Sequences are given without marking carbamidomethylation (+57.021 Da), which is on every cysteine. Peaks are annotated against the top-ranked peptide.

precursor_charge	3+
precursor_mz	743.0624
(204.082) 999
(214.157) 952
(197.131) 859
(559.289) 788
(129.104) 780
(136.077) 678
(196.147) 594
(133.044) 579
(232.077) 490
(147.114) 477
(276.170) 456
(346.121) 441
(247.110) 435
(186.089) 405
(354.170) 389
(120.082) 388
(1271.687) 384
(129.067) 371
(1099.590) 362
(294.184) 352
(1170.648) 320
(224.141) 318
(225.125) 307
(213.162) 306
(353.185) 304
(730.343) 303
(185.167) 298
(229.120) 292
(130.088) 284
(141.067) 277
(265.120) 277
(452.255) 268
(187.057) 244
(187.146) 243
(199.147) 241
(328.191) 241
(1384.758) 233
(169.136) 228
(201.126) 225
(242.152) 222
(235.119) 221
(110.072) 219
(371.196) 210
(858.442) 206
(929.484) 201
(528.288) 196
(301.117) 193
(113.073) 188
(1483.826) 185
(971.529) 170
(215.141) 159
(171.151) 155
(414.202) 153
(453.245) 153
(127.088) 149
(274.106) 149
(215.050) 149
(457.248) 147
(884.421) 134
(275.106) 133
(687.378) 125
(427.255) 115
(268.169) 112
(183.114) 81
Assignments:
y2 +TR	276.170
y5 +PGE	559.289
y6 +K	687.378
y8 +NQ	929.484
y10 +GL	1099.590
y11 +A	1170.648
y12 +T	1271.687
y13 +I	1384.758
y14 +V	1483.826
b2 +CA	232.077
b3 +N	346.121
a1	133.044
a2	204.082
int. AGL	242.152
int. NAD	301.117
int. DIV	328.191
int. NADI	414.202
int. DIVV	427.255
Plausible peptides:
- CANADIVVITAGLNQKPGETR [0.99]
Mods: only the fixed ones | Formula: C93H159N29O32S | Bond coverage: 11 of 20 | Observed mass: 2226.165 Da

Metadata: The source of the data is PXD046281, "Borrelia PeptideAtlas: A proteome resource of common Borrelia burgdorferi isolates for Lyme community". Sample species: Borreliella burgdorferi. Conditions of this sample: strain: B31; time: stationary phase; method: Q Exactive.